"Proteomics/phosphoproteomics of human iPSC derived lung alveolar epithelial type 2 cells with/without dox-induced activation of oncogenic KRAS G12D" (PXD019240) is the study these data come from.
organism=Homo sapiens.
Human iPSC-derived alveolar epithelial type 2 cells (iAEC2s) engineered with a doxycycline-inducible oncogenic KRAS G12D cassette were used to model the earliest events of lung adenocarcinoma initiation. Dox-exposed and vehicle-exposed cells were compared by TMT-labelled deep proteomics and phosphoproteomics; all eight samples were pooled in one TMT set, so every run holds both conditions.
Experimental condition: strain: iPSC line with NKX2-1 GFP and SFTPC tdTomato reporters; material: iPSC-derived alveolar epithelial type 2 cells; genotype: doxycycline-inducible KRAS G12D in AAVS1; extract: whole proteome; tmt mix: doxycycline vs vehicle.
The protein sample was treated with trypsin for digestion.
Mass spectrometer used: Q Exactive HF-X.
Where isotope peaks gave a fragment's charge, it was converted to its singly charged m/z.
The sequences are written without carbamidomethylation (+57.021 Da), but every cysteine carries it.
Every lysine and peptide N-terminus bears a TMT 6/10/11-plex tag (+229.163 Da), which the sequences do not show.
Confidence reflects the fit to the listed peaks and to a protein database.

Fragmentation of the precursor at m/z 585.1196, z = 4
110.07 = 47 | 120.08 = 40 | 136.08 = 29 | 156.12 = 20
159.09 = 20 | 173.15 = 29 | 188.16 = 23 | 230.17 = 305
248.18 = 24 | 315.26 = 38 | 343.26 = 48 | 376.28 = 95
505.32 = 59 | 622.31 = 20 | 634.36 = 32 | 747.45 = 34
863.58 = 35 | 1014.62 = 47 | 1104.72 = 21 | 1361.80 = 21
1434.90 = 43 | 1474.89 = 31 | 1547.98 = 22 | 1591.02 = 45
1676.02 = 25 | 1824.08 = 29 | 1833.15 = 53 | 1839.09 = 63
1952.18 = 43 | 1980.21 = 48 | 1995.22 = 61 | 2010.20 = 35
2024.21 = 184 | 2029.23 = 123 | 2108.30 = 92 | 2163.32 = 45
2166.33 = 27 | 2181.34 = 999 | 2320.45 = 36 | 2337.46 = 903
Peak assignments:
376.28 y1
505.32 y2
634.36 y3
747.45 y4
1361.80 y7
1474.89 y8
1995.22 y10
343.26 b1
863.58 b3
1104.72 b5
1591.02 b7
1833.15 b9
315.26 a1
2337.46 precursor
136.08 Y immonium
230.17 tag ion
Suggested sequence: IYKIQKELEEK
Match probability: 99%
Mods: only the fixed ones
Monoisotopic mass: 2336.4491 Da
Precursor error: +0.1 ppm
Bonds covered: 8 of 10
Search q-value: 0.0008